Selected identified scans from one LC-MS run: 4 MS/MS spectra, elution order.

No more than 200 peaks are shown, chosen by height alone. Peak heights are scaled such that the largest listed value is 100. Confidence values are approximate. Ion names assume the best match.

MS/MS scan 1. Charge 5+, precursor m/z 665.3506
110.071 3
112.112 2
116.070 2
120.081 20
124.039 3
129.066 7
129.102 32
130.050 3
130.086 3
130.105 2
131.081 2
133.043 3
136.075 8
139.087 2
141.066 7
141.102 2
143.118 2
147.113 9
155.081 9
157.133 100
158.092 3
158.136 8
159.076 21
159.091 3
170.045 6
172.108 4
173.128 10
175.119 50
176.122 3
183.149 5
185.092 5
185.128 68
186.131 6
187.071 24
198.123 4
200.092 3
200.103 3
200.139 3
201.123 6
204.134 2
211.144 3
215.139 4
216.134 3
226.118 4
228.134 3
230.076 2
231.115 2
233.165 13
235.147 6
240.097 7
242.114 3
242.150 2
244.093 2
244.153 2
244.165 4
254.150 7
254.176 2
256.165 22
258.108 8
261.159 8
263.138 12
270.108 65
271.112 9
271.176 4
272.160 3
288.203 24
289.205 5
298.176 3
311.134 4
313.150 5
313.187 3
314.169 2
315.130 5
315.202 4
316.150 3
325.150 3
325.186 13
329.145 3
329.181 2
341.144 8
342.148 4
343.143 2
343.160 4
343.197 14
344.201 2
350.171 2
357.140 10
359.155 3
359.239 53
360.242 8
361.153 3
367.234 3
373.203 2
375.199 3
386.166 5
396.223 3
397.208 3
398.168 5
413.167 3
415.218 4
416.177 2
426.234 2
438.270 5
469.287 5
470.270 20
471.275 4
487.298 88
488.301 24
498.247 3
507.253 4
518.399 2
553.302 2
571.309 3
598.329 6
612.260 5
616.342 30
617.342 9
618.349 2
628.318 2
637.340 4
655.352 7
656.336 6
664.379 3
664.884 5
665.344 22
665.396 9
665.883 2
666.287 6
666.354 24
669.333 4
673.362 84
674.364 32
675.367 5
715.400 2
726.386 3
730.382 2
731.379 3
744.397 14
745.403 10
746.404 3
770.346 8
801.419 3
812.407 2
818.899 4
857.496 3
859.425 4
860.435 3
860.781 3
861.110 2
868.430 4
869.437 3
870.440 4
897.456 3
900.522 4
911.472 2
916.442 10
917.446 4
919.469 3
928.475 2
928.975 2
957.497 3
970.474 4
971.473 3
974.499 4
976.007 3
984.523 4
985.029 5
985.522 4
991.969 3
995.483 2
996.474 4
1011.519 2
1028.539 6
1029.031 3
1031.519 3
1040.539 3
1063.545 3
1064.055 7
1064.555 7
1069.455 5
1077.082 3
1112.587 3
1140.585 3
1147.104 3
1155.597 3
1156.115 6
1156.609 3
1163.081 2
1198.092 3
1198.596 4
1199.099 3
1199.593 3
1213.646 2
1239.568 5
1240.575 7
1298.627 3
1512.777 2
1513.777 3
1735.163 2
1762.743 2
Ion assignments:
a2+	157.133
y4+	487.298
y6+	673.362
b2+	185.128
internal PGD	270.108
y3+	359.239
y1+	175.119
y6+ iso1	674.364
y5+	616.342
y2+	288.203
y4+ iso1	488.301
internal DA	187.071
b3+	256.165
parent^5	665.344
internal AS	159.076
y4-NH3+	470.270
b4+	343.197
y7+	744.397
b4-H2O+	325.186
y9+	916.442
internal SI-CO	173.128
internal SPGD	357.140
y7+ iso1	745.403
internal PG	155.081
y5+ iso1	617.342
internal PGD iso1	271.112
y3+ iso1	360.242
a2+ iso1	158.136
internal EQ	258.108
internal PGDA	341.144
internal LAS-H2O	254.150
y6-H2O+	655.352
internal AS-H2O	141.066
internal EQ-H2O	240.097
internal AG	129.066
internal SI	201.123
b2+ iso1	186.131
y6-NH3+	656.336
y5-H2O+	598.329
y6+ iso2	675.367
y4-H2O+	469.287
internal ASPG	313.150
internal AGEQ	386.166
b5-H2O+	438.270
internal PGDAG	398.168
internal PS	185.092
y2+ iso1	289.205
internal GEQ	315.130
y2-NH3+	271.176
y10-NH3+	996.474
y10++	507.253
y17++	870.440
y4-NH3+ iso1	471.275
internal PGDA iso1	342.148
internal SK-H2O	198.123
y8+	859.425
y9+ iso1	917.446
internal EQA-H2O	311.134
internal PSAS	343.160
a4+	315.202
internal QA-CO	172.108
b22-NH3++	1147.104
y8+ iso1	860.435
internal SID	316.150
internal LN	228.134
y1-NH3+	158.092
internal LAS	272.160
internal QAI	313.187
y1+ iso1	176.122
internal SK	216.134
internal AK	200.139
b6+	571.309
internal QA	200.103
y10-H2O++	498.247
internal SPG	242.114
y7-H2O+	726.386
Imm-W	159.091
y7+ iso2	746.404
internal EQA	329.145
y5+ iso2	618.349
y10-H2O+	995.483
y4++	244.153
b4+ iso1	344.201
internal GDA	244.093
internal AS-CO	131.081
b6-H2O+	553.302
Best candidate: ALASIDSKLNQAKGWLRDPSASPGDAGEQAIR
Probability: 90%
Share of listed intensity explained: 70%
Observed mass: 3321.717 Da

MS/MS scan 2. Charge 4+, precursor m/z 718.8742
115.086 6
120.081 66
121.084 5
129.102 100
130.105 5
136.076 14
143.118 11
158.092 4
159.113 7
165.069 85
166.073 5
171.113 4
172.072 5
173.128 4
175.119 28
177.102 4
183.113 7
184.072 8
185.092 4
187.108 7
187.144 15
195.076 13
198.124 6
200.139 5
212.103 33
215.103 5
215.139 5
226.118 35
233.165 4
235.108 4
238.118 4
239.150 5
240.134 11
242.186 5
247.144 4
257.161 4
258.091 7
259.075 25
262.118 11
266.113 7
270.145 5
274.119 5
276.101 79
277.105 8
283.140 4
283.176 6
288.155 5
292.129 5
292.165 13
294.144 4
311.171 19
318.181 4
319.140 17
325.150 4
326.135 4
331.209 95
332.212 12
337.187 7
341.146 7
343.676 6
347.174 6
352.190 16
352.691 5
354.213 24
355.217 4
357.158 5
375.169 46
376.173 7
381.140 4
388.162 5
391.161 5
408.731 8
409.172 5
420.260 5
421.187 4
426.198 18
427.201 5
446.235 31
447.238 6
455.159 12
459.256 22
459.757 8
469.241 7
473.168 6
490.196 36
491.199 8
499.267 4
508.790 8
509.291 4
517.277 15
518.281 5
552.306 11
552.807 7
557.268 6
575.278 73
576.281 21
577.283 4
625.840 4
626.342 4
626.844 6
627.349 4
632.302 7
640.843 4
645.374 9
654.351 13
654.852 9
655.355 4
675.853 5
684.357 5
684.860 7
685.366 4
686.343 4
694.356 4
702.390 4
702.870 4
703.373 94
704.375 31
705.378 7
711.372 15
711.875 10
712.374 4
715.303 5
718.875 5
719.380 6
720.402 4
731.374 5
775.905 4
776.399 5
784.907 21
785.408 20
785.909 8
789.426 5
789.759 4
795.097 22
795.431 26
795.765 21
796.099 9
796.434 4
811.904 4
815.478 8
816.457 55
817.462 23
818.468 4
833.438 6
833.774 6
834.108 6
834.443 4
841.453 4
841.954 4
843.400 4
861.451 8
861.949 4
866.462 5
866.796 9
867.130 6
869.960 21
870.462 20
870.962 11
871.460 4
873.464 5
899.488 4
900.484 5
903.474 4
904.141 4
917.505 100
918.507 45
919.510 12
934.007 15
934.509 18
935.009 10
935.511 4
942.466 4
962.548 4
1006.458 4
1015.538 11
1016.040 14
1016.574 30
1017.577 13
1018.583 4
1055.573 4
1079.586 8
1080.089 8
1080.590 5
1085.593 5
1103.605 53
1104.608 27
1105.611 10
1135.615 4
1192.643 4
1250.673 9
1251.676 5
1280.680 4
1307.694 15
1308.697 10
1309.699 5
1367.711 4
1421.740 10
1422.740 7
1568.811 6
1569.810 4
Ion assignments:
y8+	917.505
y3+	331.209
y6+	703.373
b2+	276.101
y5+	575.278
Imm-F	120.081
y7+	816.457
y10+	1103.605
b3+	375.169
y8+ iso1	918.507
b4+	490.196
internal PQ	226.118
b2-CH4SO+	212.103
y6+ iso1	704.375
y4+	446.235
y9+	1016.574
y1+	175.119
y10+ iso1	1104.608
y21+++ iso1	795.431
b2-NH3+	259.075
internal PQK	354.213
y7+ iso1	817.462
y21+++	795.097
y8++	459.256
y21+++ iso2	795.765
y5+ iso1	576.281
y14++	784.907
y16++	869.960
y14++ iso1	785.408
y16++ iso1	870.462
b3-CH4SO+	311.171
b4-CH4SO+	426.198
y17++ iso1	934.509
internal FNG	319.140
y6++	352.190
y17++	934.007
internal TL-CO	187.144
y13++	711.372
internal PQKY	517.277
y12+	1307.694
Imm-Y	136.076
y18++ iso1	1016.040
y9+ iso1	1017.577
internal KY	292.165
y12++	654.351
y8+ iso2	919.510
y3+ iso1	332.212
y16++ iso2	870.962
y10++	552.306
y18++	1015.538
internal GI-CO	143.118
internal FN	262.118
y13+	1421.740
y12+ iso1	1308.697
y13++ iso1	711.875
y10+ iso2	1105.611
y17++ iso2	935.009
y11+	1250.673
y12++ iso1	654.852
y21+++ iso3	796.099
y23+++ iso1	866.796
internal PQKYK	645.374
y7++	408.731
y14++ iso2	785.909
b4+ iso1	491.199
y8++ iso1	459.757
y19++	1079.586
y19++ iso1	1080.089
b2+ iso1	277.105
y16-NH3++	861.451
y9++	508.790
y6+ iso2	705.378
y13+ iso1	1422.740
internal DPQK	469.241
y10++ iso1	552.807
internal SV	187.108
b2-H2O+	258.091
internal DPQ	341.146
b3+ iso1	376.173
internal SV-CO	159.113
y22+++	833.438
y23+++ iso2	867.130
y5-H2O+	557.268
b4-NH3+	473.168
y4+ iso1	447.238
a3+	347.174
internal PQ-CO	198.124
y22+++ iso1	833.774
y14+	1568.811
y22+++ iso2	834.108
y6-NH3++	343.676
internal SVT-H2O	270.145
internal LK	242.186
y11+ iso1	1251.676
internal VD	215.103
y8-NH3+	900.484
internal NG	172.072
y23+++	866.462
internal GFS-H2O	274.119
internal PQKY iso1	518.281
y14-NH3++	776.399
internal SVT	288.155
internal GFS	292.129
internal KYK	420.260
y19++ iso2	1080.590
y12+ iso2	1309.699
b4-CH4SO+ iso1	427.201
parent++++	718.875
b6+	715.303
Imm-F iso1	121.084
y10-H2O+	1085.593
internal TL	215.139
b3-H2O+	357.158
y6++ iso1	352.691
b14++	811.904
y22+++ iso3	834.443
b8+	1006.458
y2-NH3+	257.161
y5+ iso2	577.283
y14+ iso1	1569.810
b8-CH4SO+	942.466
internal GI	171.113
parent-CH4SO++++	702.870
y12++ iso2	655.355
internal GIF	318.181
y1-NH3+	158.092
y7+ iso2	818.468
y9++ iso1	509.291
y13++ iso2	712.374
internal PQK iso1	355.217
y15++	841.453
y14-H2O++	775.905
b7+	843.400
y9+ iso2	1018.583
y15++ iso1	841.954
b18+++	686.343
y8-H2O+	899.488
y16++ iso3	871.460
internal PQKYKG	702.390
y16-NH3++ iso1	861.949
internal FS	235.108
y17++ iso3	935.511
y11++	625.840
y11++ iso1	626.342
Best candidate: M[Oxidation]QVDPQKYKGIFNGFSVTLKEDGVR
Probability: 99%
Share of listed intensity explained: 82%
Observed mass: 2871.468 Da

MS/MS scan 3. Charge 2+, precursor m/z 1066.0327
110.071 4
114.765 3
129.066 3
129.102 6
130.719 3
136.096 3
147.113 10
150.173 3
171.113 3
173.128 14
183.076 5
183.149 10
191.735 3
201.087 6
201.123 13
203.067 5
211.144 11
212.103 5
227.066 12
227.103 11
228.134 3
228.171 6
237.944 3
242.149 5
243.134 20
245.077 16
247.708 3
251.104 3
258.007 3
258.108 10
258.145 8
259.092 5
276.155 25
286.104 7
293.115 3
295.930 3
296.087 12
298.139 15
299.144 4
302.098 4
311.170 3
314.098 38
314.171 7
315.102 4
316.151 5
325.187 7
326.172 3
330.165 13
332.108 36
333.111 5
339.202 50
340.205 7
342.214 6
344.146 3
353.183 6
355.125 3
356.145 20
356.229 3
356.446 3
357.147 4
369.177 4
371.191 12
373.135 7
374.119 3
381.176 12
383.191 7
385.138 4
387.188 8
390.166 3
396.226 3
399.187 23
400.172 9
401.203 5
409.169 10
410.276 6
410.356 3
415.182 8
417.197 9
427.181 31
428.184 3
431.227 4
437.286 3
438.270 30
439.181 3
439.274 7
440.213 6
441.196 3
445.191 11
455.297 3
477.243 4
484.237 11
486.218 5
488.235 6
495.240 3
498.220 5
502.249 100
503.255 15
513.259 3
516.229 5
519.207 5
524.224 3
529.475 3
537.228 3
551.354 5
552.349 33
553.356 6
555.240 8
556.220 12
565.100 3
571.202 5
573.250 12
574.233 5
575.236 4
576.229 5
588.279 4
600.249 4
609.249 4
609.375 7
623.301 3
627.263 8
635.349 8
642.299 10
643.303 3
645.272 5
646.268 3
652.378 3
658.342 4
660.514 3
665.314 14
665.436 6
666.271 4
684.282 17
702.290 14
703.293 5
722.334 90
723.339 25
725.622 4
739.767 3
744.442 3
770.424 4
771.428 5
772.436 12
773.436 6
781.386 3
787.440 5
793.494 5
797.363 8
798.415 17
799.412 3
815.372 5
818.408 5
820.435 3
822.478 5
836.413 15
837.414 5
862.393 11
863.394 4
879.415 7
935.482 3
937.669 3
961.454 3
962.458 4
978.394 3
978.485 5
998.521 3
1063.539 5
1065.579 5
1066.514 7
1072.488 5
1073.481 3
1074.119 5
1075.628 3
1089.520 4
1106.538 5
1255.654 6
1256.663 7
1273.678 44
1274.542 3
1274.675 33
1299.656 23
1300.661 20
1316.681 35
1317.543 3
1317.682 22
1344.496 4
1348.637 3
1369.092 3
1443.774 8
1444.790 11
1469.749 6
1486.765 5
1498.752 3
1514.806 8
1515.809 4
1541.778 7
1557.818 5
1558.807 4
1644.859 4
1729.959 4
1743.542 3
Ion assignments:
y4+	502.249
y6+	722.334
internal PLQ	339.202
b3-H2O+	314.098
b3+	332.108
y11+	1316.681
b4-H2O+	427.181
internal PLQV	438.270
y2+	276.155
y6+ iso1	723.339
y11-NH3+	1299.656
y11+ iso1	1317.682
internal LE	243.134
y11-NH3+ iso1	1300.661
internal PEE	356.145
b7-H2O+	684.282
b2+	245.077
internal DSL-H2O	298.139
y4+ iso1	503.255
internal SL-CO	173.128
b7+	702.290
y5+	665.314
internal SLE	330.165
internal SL	201.123
internal LEAG	371.191
b5-H2O+	556.220
b2-H2O+	227.066
y4-H2O+	484.237
internal LP	211.144
internal PE	227.103
y7-NH3+	862.393
b4+	445.191
internal EAG	258.108
y1+	147.113
internal LP-CO	183.149
a4+	417.197
b8-H2O+	797.363
y2-H2O+	258.145
y3-H2O+	387.188
b6-H2O+	627.263
internal PLQ iso1	340.205
internal PLQV iso1	439.274
internal LEA	314.171
y7+	879.415
internal EA	201.087
y1-H2O+	129.102
y13-NH3+	1469.749
b8+	815.372
y13+	1486.765
b3+ iso1	333.111
internal SLEA	401.203
internal EA-H2O	183.076
y8+	978.485
b7+ iso1	703.293
b5+	574.233
internal DSL	316.151
b6+	645.272
internal LQ	242.149
internal YPEE	519.207
internal DS	203.067
internal EE	259.092
y9+	1106.538
y14+	1557.818
b3-H2O+ iso1	315.102
y9-NH3+	1089.520
y7-NH3+ iso1	863.394
internal VR[Deamidated]GY	477.243
b5+ iso1	575.236
internal PEE iso1	357.147
internal DSL-H2O iso1	299.144
y17-NH3++	935.482
b4-H2O+ iso1	428.184
internal GL	171.113
internal PLQVR[Deamidated]G	652.378
internal QV	228.134
y8-NH3+	961.454
internal YPE	390.166
internal AG	129.066
Best candidate: EDSLEAGLPLQVR[Deamidated]GYPEEK
Probability: 99%
Share of listed intensity explained: 59%
Observed mass: 2130.051 Da

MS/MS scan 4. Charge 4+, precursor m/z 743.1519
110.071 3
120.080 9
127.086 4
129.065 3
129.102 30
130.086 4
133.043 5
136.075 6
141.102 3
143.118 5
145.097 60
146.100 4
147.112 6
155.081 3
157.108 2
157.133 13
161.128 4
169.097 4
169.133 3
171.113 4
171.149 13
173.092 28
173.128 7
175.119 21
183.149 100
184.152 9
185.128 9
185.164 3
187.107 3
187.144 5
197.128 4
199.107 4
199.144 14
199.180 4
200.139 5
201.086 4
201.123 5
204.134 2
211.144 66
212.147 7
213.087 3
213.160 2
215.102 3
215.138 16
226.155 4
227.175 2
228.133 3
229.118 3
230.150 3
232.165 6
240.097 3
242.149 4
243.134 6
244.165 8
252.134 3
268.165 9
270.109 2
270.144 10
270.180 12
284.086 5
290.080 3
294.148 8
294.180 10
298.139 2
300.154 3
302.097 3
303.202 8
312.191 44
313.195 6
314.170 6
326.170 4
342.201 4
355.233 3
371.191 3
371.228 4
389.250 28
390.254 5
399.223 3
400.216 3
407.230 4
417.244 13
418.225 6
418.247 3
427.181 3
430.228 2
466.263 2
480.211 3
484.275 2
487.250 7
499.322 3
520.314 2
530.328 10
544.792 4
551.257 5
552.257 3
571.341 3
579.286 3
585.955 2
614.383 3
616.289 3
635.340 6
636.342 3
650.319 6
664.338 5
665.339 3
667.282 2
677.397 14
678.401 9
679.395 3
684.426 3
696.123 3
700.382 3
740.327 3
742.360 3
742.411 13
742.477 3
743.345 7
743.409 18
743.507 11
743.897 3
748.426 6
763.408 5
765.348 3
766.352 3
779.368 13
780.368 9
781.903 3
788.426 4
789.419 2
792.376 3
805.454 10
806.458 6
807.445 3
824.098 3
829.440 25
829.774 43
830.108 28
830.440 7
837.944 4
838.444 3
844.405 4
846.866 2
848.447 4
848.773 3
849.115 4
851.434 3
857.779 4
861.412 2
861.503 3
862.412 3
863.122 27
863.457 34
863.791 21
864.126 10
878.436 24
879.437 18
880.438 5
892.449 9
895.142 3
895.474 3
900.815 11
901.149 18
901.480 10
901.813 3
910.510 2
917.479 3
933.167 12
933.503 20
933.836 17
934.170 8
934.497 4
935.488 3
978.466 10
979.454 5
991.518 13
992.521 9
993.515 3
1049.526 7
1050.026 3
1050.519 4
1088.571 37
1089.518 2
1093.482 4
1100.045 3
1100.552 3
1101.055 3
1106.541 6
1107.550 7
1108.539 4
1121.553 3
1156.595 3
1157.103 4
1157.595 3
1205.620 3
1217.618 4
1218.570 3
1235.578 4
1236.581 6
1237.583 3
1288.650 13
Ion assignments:
a2+	145.097
internal PLT	312.191
y22+++ iso1	829.774
y23+++ iso1	863.457
y22+++ iso2	830.108
b2+	173.092
y3+	389.250
y23+++	863.122
y22+++	829.440
y23+++ iso2	863.791
y1+	175.119
y25+++ iso1	933.503
y24+++ iso1	901.149
y25+++ iso2	933.836
y25+++	933.167
y24+++	900.815
y9+	978.466
y24+++ iso2	901.480
y23+++ iso3	864.126
internal PLT-H2O	294.180
b3+	270.144
y25+++ iso3	934.170
y22+++ iso3	830.440
y4-NH3+	487.250
internal PLT iso1	313.195
y20+++	763.408
y3+ iso1	390.254
y10+	1093.482
y15++	837.944
a2+ iso1	146.100
a3+	242.149
b2-H2O+	155.081
y24+++ iso3	901.813
internal TPT	300.154
y15++ iso1	838.444
b3-H2O+	252.134
y11-H2O++	616.289
y8+	792.376
internal QIL	355.233
internal EQI	371.191
y1-H2O+	157.108
b5+	484.275
b5-H2O+	466.263
Best candidate: TAPLTPTSREQILAKIRDWGSGSDTLR
Probability: 90%
Share of listed intensity explained: 36%
Observed mass: 2968.578 Da

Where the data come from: Sample origin: Homo sapiens. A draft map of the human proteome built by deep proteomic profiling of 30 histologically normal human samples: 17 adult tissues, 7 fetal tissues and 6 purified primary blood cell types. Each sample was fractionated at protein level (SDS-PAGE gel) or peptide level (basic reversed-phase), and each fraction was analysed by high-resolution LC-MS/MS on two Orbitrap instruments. Conditions of this sample: clinical group: histologically normal; time: adult; material: rectum; extract: basic reversed-phase peptide fractionation; method: basic reversed-phase fractionation, LTQ Orbitrap Elite; fraction: 03. The digest was prepared with trypsin. Fragmentation method: HCD.